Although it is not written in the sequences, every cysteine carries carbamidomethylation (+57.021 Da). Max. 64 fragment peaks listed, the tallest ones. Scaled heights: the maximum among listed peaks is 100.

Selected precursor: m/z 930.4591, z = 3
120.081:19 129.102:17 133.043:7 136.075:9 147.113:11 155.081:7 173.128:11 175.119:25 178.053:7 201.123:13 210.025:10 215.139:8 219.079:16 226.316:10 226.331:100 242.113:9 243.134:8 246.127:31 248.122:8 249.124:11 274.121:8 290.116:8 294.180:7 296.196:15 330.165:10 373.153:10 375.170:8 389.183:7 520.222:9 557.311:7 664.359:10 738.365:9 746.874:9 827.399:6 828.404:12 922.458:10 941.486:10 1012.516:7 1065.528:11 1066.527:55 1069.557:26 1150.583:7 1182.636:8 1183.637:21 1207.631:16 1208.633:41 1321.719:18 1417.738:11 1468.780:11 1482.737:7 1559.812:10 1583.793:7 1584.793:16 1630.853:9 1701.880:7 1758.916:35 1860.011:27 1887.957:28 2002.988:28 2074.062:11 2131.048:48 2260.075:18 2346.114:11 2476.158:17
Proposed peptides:
  LSLESEGANEGAAAAPELSALEEAFRR picked at isotope +1	tentative
  LSLESEGAN(+0.98)EGAAAAPELSALEEAFRR	doubtful
Measured neutral mass: 2788.355 Da (M+1 peak)
Identified fragments under the best match:
120.081,immonium F
173.128,a2+
175.119,y1+
201.123,b2+
296.196,b3-H2O+
330.165,internal SLE
1065.528,y21++
1417.738,y12+
1559.812,y14+
1630.853,y15+
1701.880,y16+
1758.916,y17+
1887.957,y18+
2346.114,y23+

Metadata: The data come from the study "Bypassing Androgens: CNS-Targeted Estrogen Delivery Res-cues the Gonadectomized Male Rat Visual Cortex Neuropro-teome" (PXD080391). Sample species: Rattus norvegicus. Conditions of this sample: strain: Brown Norway; material: visual cortex. Protease used: trypsin. Which instrument? Orbitrap Exploris 480.